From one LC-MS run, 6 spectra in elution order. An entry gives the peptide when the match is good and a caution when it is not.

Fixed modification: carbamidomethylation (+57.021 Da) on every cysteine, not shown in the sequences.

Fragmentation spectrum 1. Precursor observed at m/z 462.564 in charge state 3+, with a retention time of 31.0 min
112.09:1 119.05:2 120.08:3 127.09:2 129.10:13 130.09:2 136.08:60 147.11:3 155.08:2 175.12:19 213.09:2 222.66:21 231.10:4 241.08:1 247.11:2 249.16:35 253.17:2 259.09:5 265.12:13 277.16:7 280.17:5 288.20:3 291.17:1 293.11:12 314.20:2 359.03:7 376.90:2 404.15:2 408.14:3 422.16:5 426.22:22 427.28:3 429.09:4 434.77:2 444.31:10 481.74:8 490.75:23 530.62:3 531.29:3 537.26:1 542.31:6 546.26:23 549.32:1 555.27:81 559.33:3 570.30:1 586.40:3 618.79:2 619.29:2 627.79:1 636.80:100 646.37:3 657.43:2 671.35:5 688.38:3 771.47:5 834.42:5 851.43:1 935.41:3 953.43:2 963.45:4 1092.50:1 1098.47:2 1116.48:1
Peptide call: IYEEYEDIRR
P(correct): 99%
Modifications: none | Intensity explained: 85%
Fragment assignments:
112.09 1 imm. R-NH3
119.05 2 ?
120.08 3 ?
127.09 2 ?
129.10 13 ?
130.09 2 ?
136.08 60 imm. Y
147.11 3 ?
155.08 2 ?
175.12 19 y1
213.09 2 ?
222.66 21 y3²⁺
231.10 4 int(EE-CO)
241.08 1 int(EE-H2O)
247.11 2 ?
249.16 35 a2
253.17 2 ?
259.09 5 int(EE)
265.12 13 int(YE-CO)
277.16 7 b2
280.17 5 y4²⁺
288.20 3 ?
291.17 1 ?
293.11 12 int(YE)
314.20 2 y2-NH3
359.03 7 ?
376.90 2 ?
404.15 2 int(YEE-H2O)
408.14 3 int(YED)
422.16 5 int(YEE)
426.22 22 y6²⁺
427.28 3 y3-NH3
429.09 4 ?
434.77 2 ?
444.31 10 y3
481.74 8 y7-H2O²⁺
490.75 23 y7²⁺
530.62 3 ?
531.29 3 ?
537.26 1 ?
542.31 6 y4-NH3
546.26 23 y8-H2O²⁺
549.32 1 ?
555.27 81 y8²⁺
559.33 3 y4
570.30 1 ?
586.40 3 ?
618.79 2 ?
619.29 2 ?
627.79 1 ?
636.80 100 y9²⁺
646.37 3 ?
657.43 2 ?
671.35 5 y5-NH3
688.38 3 y5
771.47 5 ?
834.42 5 y6-NH3
851.43 1 ?
935.41 3 ?
953.43 2 ?
963.45 4 y7-NH3
1092.50 1 y8-NH3
1098.47 2 ?
1116.48 1 ?

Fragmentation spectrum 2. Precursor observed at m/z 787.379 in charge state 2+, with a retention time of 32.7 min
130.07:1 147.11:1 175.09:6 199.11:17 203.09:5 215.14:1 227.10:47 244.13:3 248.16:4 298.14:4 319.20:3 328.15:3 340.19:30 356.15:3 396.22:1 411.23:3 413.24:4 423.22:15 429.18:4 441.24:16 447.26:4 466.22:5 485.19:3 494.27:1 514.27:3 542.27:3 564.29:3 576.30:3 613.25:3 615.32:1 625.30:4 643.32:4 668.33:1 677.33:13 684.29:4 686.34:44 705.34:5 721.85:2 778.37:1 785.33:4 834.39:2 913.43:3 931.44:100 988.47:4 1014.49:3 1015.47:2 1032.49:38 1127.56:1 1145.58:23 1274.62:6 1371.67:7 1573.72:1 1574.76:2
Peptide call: MAPELTPEEEQATK
P(correct): 99%
Modifications: none | Intensity explained: 92%
Fragment assignments:
130.07 1 ?
147.11 1 y1
175.09 6 a2
199.11 17 int(TP)
203.09 5 b2
215.14 1 int(LT)
227.10 47 int(PE)
244.13 3 ?
248.16 4 y2
298.14 4 int(APE)
319.20 3 y3
328.15 3 int(TPE)
340.19 30 int(PEL)
356.15 3 int(PEE)
396.22 1 ?
411.23 3 int(APEL)
413.24 4 ?
423.22 15 ?
429.18 4 b4
441.24 16 int(PELT)
447.26 4 y4
466.22 5 y8²⁺
485.19 3 int(PEEE)
494.27 1 ?
514.27 3 a5
542.27 3 b5
564.29 3 y10-H2O²⁺
576.30 3 y5
613.25 3 int(PEEEQ)
615.32 1 a6
625.30 4 b6-H2O
643.32 4 b6
668.33 1 ?
677.33 13 y12-H2O²⁺
684.29 4 int(PEEEQA)
686.34 44 y12²⁺
705.34 5 y6
721.85 2 y13²⁺
778.37 1 p-H2O²⁺
785.33 4 ?
834.39 2 y7
913.43 3 y8-H2O
931.44 100 y8
988.47 4 ?
1014.49 3 y9-H2O
1015.47 2 y9-NH3
1032.49 38 y9
1127.56 1 y10-H2O
1145.58 23 y10
1274.62 6 y11
1371.67 7 y12
1573.72 1 ?
1574.76 2 ?

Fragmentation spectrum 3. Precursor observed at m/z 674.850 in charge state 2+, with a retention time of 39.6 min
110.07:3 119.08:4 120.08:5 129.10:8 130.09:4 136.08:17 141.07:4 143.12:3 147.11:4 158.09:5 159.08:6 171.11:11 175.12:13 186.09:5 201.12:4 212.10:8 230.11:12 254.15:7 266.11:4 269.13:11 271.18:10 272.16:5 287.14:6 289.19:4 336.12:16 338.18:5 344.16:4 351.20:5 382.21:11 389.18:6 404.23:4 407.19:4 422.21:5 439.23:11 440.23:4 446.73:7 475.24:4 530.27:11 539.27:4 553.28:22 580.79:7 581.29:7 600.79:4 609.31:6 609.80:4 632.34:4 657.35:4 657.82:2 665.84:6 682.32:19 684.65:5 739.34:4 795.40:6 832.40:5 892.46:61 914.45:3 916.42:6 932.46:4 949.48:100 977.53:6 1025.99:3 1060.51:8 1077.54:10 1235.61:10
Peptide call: IGTQGPLENTYR
P(correct): 99%
Modifications: none | Intensity explained: 75%
Fragment assignments:
110.07 3 ?
119.08 4 ?
120.08 5 ?
129.10 8 ?
130.09 4 ?
136.08 17 imm. Y
141.07 4 int(GT-H2O)
143.12 3 a2
147.11 4 ?
158.09 5 y1-NH3
159.08 6 int(GT)
171.11 11 b2
175.12 13 y1
186.09 5 int(QG)
201.12 4 ?
212.10 8 int(TQ-H2O)
230.11 12 int(TQ)
254.15 7 b3-H2O
266.11 4 ?
269.13 11 int(GTQ-H2O)
271.18 10 ?
272.16 5 b3
287.14 6 int(GTQ)
289.19 4 ?
336.12 16 ?
338.18 5 y2
344.16 4 int(GTQG)
351.20 5 ?
382.21 11 b4-H2O
389.18 6 ?
404.23 4 ?
407.19 4 ?
422.21 5 y3-NH3
439.23 11 y3
440.23 4 ?
446.73 7 y7²⁺
475.24 4 y8²⁺
530.27 11 y9-H2O²⁺
539.27 4 y9²⁺
553.28 22 y4
580.79 7 y10-H2O²⁺
581.29 7 y10-NH3²⁺
600.79 4 ?
609.31 6 ?
609.80 4 ?
632.34 4 ?
657.35 4 ?
657.82 2 ?
665.84 6 p-H2O²⁺
682.32 19 y5
684.65 5 ?
739.34 4 ?
795.40 6 y6
832.40 5 ?
892.46 61 y7
914.45 3 ?
916.42 6 ?
932.46 4 y8-NH3
949.48 100 y8
977.53 6 ?
1025.99 3 ?
1060.51 8 y9-NH3
1077.54 10 y9
1235.61 10 y11

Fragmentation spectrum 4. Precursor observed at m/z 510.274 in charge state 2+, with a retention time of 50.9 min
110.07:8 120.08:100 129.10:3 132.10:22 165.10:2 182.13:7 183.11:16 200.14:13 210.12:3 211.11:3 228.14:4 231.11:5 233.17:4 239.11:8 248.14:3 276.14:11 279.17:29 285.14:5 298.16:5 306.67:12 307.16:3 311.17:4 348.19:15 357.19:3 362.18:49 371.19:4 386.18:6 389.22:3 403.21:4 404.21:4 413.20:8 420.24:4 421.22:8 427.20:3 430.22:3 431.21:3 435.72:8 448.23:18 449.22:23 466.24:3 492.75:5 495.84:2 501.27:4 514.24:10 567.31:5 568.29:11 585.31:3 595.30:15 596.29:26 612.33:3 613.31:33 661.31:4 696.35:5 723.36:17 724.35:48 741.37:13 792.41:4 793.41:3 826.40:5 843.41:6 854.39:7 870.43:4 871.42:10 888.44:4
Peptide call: FMKVTQ(+0.98)HK
P(correct): 60%
Fragment assignments:
110.07 8 imm. H
120.08 100 imm. F
129.10 3 y1-H2O
132.10 22 ?
165.10 2 ?
182.13 7 ?
183.11 16 ?
200.14 13 ?
210.12 3 ?
211.11 3 ?
228.14 4 ?
231.11 5 ?
233.17 4 ?
239.11 8 ?
248.14 3 ?
276.14 11 ?
279.17 29 ?
285.14 5 ?
298.16 5 ?
306.67 12 ?
307.16 3 y5²⁺
311.17 4 ?
348.19 15 ?
357.19 3 ?
362.18 49 ?
371.19 4 ?
386.18 6 ?
389.22 3 ?
403.21 4 ?
404.21 4 ?
413.20 8 ?
420.24 4 ?
421.22 8 ?
427.20 3 ?
430.22 3 ?
431.21 3 ?
435.72 8 ?
448.23 18 ?
449.22 23 ?
466.24 3 ?
492.75 5 ?
495.84 2 ?
501.27 4 p-H2O²⁺
514.24 10 ?
567.31 5 ?
568.29 11 ?
585.31 3 ?
595.30 15 ?
596.29 26 ?
612.33 3 ?
613.31 33 ?
661.31 4 ?
696.35 5 ?
723.36 17 ?
724.35 48 ?
741.37 13 ?
792.41 4 ?
793.41 3 ?
826.40 5 ?
843.41 6 ?
854.39 7 ?
870.43 4 ?
871.42 10 ?
888.44 4 ?

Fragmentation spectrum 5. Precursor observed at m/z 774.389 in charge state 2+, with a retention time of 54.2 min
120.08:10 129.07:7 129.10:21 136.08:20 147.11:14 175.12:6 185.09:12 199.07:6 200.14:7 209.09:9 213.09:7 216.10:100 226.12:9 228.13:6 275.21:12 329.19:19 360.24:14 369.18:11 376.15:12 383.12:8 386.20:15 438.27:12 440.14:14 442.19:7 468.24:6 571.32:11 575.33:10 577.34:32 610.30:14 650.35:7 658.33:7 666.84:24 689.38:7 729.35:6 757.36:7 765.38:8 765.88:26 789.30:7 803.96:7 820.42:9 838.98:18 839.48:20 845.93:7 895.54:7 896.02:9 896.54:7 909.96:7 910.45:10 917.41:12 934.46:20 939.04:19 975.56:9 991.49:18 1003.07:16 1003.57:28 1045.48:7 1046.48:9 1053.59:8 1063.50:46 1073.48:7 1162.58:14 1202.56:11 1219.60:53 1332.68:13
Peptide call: TNLGVENMNHYKK
P(correct): 99%
Modifications: none | Intensity explained: 56%
Fragment assignments:
120.08 10 ?
129.07 7 ?
129.10 21 y1-H2O
136.08 20 imm. Y
147.11 14 y1
175.12 6 ?
185.09 12 ?
199.07 6 b2-NH3
200.14 7 int(NL-CO)
209.09 9 ?
213.09 7 ?
216.10 100 b2
226.12 9 ?
228.13 6 int(NL)
275.21 12 y2
329.19 19 b3
360.24 14 ?
369.18 11 b4-NH3
376.15 12 ?
383.12 8 ?
386.20 15 b4
438.27 12 y3
440.14 14 ?
442.19 7 ?
468.24 6 b5-NH3
571.32 11 ?
575.33 10 y4
577.34 32 ?
610.30 14 y10²⁺
650.35 7 ?
658.33 7 y11-NH3²⁺
666.84 24 y11²⁺
689.38 7 y5
729.35 6 ?
757.36 7 ?
765.38 8 p-H2O²⁺
765.88 26 p-NH3²⁺
789.30 7 ?
803.96 7 ?
820.42 9 y6
838.98 18 ?
839.48 20 ?
845.93 7 ?
895.54 7 ?
896.02 9 ?
896.54 7 ?
909.96 7 ?
910.45 10 ?
917.41 12 ?
934.46 20 y7
939.04 19 ?
975.56 9 ?
991.49 18 ?
1003.07 16 ?
1003.57 28 ?
1045.48 7 ?
1046.48 9 y8-NH3
1053.59 8 ?
1063.50 46 y8
1073.48 7 ?
1162.58 14 y9
1202.56 11 y10-NH3
1219.60 53 y10
1332.68 13 y11

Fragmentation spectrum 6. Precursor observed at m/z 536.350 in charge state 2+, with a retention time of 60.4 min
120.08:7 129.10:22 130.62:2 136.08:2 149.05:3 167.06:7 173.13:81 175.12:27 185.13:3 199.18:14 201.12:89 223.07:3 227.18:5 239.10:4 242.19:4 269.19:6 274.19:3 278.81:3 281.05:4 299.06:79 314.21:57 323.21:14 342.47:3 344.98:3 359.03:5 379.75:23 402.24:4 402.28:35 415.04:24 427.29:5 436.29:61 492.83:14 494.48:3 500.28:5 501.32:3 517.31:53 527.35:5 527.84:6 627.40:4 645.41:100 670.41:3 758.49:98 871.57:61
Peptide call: SLLLKDKVR
P(correct): 99%
Modifications: none | Intensity explained: 80%
Fragment assignments:
120.08 7 ?
129.10 22 ?
130.62 2 ?
136.08 2 ?
149.05 3 ?
167.06 7 ?
173.13 81 a2
175.12 27 y1
185.13 3 ?
199.18 14 int(LL-CO)
201.12 89 b2
223.07 3 ?
227.18 5 int(LL)
239.10 4 ?
242.19 4 int(LK)
269.19 6 ?
274.19 3 y2
278.81 3 ?
281.05 4 ?
299.06 79 ?
314.21 57 b3
323.21 14 y5²⁺
342.47 3 ?
344.98 3 ?
359.03 5 ?
379.75 23 y6²⁺
402.24 4 ?
402.28 35 y3
415.04 24 ?
427.29 5 b4
436.29 61 y7²⁺
492.83 14 y8²⁺
494.48 3 ?
500.28 5 y4-NH3
501.32 3 ?
517.31 53 y4
527.35 5 p-H2O²⁺
527.84 6 p-NH3²⁺
627.40 4 y5-H2O
645.41 100 y5
670.41 3 b6
758.49 98 y6
871.57 61 y7

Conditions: The sample is from Homo sapiens. Fragmentation = HCD.